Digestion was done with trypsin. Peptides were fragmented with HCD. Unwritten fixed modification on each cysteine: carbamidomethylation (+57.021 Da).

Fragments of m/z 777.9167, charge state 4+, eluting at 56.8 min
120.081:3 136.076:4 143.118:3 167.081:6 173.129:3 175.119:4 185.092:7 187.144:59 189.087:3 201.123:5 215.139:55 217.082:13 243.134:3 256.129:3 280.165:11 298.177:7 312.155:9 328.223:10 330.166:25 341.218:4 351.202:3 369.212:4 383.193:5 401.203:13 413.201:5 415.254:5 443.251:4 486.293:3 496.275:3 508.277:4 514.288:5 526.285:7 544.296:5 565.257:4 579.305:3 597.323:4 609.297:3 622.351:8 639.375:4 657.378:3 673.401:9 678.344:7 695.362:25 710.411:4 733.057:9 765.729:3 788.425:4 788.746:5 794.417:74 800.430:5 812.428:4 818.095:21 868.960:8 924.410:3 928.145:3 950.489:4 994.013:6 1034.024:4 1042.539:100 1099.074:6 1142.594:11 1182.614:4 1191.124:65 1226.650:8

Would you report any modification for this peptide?
None.

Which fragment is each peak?
136.076 imm Y
167.081 int(PS-H2O)
173.129 int(LS-CO)
175.119 y1
185.092 int(PS)
187.144 a2
189.087 int(SE-CO)
201.123 int(LS)
215.139 b2
217.082 int(SE)
243.134 int(EL)
256.129 int(APS)
280.165 int(PSL-H2O)
298.177 int(PSL)
312.155 int(LSE-H2O)
328.223 b3
330.166 int(LSE)
341.218 int(VQL)
369.212 int(LAPS)
401.203 int(SELA)
415.254 b4
443.251 int(ILSE)
526.285 b5-H2O
544.296 b5
622.351 y10 2+
639.375 b6-H2O
657.378 b6
673.401 y6
695.362 y17 3+
710.411 b7-H2O
733.057 y18 3+
788.425 y7
794.417 y20 3+
800.430 y13 2+
812.428 b15 2+
818.095 y21 3+
868.960 b16 2+
950.489 y15 2+
994.013 y16 2+
1034.024 y17-NH3 2+
1042.539 y17 2+
1099.074 y18 2+
1142.594 y19 2+
1182.614 y20-NH3 2+
1191.124 y20 2+
1226.650 y21 2+

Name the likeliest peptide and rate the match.
TILSELAPSLPSYHNLEWRLDVQLASR
Estimated probability: 99%
Lower-ranked matches: n/a

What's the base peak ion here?
Ion y17 2+ is the peak at m/z 1042.539: the last 17 residues (PSYHNLEWRLDVQLASR), charge 2+.

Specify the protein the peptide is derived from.
COMM domain-containing protein 2 (COMMD2, Q86X83), residues 112 to 138.

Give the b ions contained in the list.
b2, b3, b4, b5, b6, b15 and b16.